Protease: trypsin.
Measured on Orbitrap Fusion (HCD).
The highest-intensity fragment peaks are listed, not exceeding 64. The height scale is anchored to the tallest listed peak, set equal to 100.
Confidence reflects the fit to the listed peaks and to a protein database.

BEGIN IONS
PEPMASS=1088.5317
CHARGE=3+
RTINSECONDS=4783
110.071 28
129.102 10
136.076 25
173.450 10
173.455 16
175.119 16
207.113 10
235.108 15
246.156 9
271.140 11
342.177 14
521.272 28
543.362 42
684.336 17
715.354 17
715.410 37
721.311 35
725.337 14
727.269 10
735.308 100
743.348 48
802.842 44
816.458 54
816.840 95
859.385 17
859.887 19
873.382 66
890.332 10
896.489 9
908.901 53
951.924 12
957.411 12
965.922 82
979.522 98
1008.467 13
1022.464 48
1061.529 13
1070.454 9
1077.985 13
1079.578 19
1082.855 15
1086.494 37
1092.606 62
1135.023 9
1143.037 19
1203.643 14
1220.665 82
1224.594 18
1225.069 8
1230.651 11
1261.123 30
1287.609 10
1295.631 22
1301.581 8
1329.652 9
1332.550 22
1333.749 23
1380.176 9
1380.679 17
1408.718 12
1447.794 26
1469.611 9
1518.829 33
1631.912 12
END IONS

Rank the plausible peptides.
VGNAYTHPDDFDHYIANIQLYTGDALLAR 99%

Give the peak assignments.
175.119 [y1], 246.156 [y2], 543.362 [y5], 715.410 [y7], 816.458 [y8], 979.522 [y9], 1092.606 [y10], 1220.665 [y11], 1333.749 [y12], 1447.794 [y13], 1518.829 [y14], 1631.912 [y15], 1261.123 [y22++], 1329.652 [y23++], 1380.176 [y24++], 271.140 [b3], 342.177 [b4], 743.348 [b7], 1070.454 [b10], 1332.550 [b12], 1469.611 [b13], 735.308 [b13++], 816.840 [b14++], 873.382 [b15++], 908.901 [b16++], 965.922 [b17++], 1022.464 [b18++], 1086.494 [b19++], 1143.037 [b20++], 1203.643 [y11-NH3], 725.337 [b7-H2O], 957.411 [b17-NH3++], 1077.985 [b19-NH3++], 129.102 [a2], 715.354 [a7], 1082.855 [prec-NH3+++], 207.113 [internal-AY-CO], 235.108 [internal-AY], 727.269 [internal-PDDFDH], 110.071 [immonium H], 136.076 [immonium Y], 1380.679 [y24++ M+1]

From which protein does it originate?
Superoxide reductase (SMUL_1334, A0AA86DZA5, Sulfurospirillum multivorans), residues 47 to 75.

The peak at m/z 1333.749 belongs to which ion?
That's y12 at m/z 1333.749, in other words the last 12 residues (IQLYTGDALLAR), charge 1+.

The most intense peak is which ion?
The ion at m/z 735.308 is b13++, corresponding to the first 13 residues (VGNAYTHPDDFDH), charge 2+.